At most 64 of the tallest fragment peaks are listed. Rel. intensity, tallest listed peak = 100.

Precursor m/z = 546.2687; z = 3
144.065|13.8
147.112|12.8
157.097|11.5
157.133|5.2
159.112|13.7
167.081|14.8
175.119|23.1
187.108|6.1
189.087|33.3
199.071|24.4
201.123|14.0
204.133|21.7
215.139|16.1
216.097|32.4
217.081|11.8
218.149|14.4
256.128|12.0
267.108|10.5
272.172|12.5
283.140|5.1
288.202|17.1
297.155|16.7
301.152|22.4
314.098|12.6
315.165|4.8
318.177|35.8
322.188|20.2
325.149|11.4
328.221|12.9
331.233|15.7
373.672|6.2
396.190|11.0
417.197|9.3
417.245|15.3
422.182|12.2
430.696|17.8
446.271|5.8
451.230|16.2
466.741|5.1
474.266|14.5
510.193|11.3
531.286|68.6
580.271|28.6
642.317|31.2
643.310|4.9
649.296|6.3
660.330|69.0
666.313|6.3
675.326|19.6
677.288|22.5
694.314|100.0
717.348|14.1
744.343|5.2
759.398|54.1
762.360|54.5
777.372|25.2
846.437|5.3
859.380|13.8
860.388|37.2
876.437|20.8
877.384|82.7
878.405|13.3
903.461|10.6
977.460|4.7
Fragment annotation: y1 +K 147.112; y2 +G 204.133; y3 +N 318.177; y4 +V 417.245; y5 +G 474.266; y6 +G 531.286; y7 +E 660.330; y8 +V 759.398; y9 +S 846.437; b3 +AIH 322.188; b4 +E 451.230; b5 +E 580.271; b6 +N 694.314; b7^2 +P 396.190; b8 +S 878.405; b9 +V 977.460; y2-NH3 187.108; y3-NH3 301.152; y7-H2O 642.317; y7-NH3 643.310; y13-H2O^2 649.296; b6-NH3 677.288; b8-H2O 860.388; b8-H2O^2 430.696; a2 157.133; int GV 157.097; int HE 267.108; int HEEN 510.193
Sequences that fit:
  AIHEENPSVEGGVNGK [very high]
Formula: C68H109N21O26; Calculated monoisotopic mass: 1635.7853 Da; Cleavages seen: 13 of 15; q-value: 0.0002; Protein: DNA (cytosine-5)-methyltransferase 1 (Dnmt1, Q9Z330); Order not shown by the fragments: A1-H3

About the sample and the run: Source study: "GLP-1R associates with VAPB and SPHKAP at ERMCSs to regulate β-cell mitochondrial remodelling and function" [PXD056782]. Species of origin: Rattus norvegicus. Protease used: trypsin. Run on Q Exactive, fragmented with HCD.